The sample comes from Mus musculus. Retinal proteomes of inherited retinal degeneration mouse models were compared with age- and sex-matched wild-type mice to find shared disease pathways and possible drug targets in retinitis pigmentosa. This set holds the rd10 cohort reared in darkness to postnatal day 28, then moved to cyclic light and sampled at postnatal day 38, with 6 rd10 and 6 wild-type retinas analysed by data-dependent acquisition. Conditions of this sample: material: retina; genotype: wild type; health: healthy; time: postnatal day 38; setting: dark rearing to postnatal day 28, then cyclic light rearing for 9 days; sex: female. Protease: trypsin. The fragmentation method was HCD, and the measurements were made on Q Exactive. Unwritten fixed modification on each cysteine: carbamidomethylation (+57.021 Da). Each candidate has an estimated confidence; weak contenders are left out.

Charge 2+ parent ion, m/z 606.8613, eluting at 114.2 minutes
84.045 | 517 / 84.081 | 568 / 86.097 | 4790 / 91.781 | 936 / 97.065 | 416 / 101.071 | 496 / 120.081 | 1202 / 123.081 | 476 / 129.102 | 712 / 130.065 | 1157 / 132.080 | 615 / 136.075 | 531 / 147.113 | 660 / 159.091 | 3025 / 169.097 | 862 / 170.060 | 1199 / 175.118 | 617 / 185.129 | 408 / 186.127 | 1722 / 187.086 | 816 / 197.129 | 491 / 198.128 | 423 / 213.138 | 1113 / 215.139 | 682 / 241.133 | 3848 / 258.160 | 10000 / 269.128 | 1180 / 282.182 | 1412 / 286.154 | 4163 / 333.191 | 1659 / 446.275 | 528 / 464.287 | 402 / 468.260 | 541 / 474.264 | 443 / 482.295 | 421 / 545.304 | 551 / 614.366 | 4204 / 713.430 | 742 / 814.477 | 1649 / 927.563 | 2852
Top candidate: WVITVPAIWK [medium]; alternatively WVLTVPAIWK [very low]
Precursor neutral mass: 1211.708 Da
Identified fragments under the best match: a2 = 258.160, imm L/I = 86.097, y5 = 614.366, b2 = 286.154, imm W = 159.091, y8 = 927.563, y2 = 333.191, y7 = 814.477, int PAI = 282.182, int PA = 169.097, y6 = 713.430, y1-H2O = 129.102, int IT = 215.139, y1 = 147.113, imm K-NH3 = 84.081, int PAIW = 468.260, y3 = 446.275, int VP = 197.129, int AI = 185.129, y8++ = 464.287